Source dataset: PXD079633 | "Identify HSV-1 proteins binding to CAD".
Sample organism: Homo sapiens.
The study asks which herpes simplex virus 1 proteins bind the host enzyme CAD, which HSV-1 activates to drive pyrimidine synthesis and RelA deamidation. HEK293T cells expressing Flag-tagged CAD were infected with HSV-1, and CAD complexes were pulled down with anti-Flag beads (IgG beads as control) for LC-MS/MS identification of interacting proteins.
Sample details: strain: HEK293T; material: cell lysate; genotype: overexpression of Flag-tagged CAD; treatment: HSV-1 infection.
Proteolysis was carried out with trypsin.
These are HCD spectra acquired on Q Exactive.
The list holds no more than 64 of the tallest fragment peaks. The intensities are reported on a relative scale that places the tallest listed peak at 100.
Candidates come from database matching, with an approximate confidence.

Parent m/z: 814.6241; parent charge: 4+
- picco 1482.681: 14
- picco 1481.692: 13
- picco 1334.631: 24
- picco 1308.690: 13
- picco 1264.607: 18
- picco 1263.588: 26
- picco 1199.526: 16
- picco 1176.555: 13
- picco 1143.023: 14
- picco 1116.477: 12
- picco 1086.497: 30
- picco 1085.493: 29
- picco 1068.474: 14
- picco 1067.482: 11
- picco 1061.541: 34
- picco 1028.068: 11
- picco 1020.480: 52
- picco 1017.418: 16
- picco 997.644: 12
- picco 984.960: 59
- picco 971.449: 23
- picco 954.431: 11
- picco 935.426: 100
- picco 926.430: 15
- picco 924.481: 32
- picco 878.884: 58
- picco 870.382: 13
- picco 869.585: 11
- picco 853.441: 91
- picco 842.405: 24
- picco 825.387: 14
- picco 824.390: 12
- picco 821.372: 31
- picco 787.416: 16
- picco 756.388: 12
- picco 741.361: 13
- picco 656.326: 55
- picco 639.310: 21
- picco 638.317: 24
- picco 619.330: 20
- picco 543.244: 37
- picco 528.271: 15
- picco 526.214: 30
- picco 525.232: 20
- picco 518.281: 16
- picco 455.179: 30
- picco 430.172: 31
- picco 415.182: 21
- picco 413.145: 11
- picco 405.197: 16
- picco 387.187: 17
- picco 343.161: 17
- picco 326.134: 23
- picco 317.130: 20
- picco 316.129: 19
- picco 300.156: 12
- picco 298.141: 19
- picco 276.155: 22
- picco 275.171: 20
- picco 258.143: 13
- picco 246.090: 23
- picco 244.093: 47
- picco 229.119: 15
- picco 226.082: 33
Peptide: QDVEALWENMAVIDC[Carbamidomethyl]FASDHAPHTLEEK, probability 0.99
Molecular formula: C141H211N37O48S2; Calculated mass: 3254.4649 Da; Precursor mass error: +0.7 ppm; Backbone bonds with an ion: 24 of 27; Protein match: Multifunctional protein CAD (CAD, P27708); Residues: 1668-1695; Observed mass: 3254.467 Da; Residues whose order the peaks leave open: Q1-D2, E4-A5, E27-K28
Ions assigned: b2-H2O 226.082 | int. VE 229.119 | b2 244.093 | int. NM 246.090 | y2-H2O 258.143 | y2 276.155 | int. VEA 300.156 | int. WE 316.129 | int. NMA 317.130 | b3-NH3 326.134 | b3 343.161 | y3-H2O 387.187 | y3 405.197 | int. DVEA 415.182 | int. WEN 430.172 | b4-NH3 455.179 | y4 518.281 | b5-H2O 525.232 | b5-NH3 526.214 | b5 543.244 | y5 619.330 | b6-H2O 638.317 | b6 656.326 | y13²⁺ 741.361 | y6 756.388 | y14²⁺ 821.372 | b7-H2O 824.390 | b7-NH3 825.387 | b7 842.405 | y7 853.441 | y15²⁺ 878.884 | y8 924.481 | y16-H2O²⁺ 926.430 | y16²⁺ 935.426 | b8-NH3 954.431 | b8 971.449 | y17²⁺ 984.960 | y18²⁺ 1020.480 | y9 1061.541 | b9-H2O 1067.482 | b9-NH3 1068.474 | b9 1085.493 | b9 M+1 1086.497 | y20²⁺ 1143.023 | y10 1176.555 | y11 1263.588 | y12 1334.631 | y13 1481.692 | b13-NH3 1482.681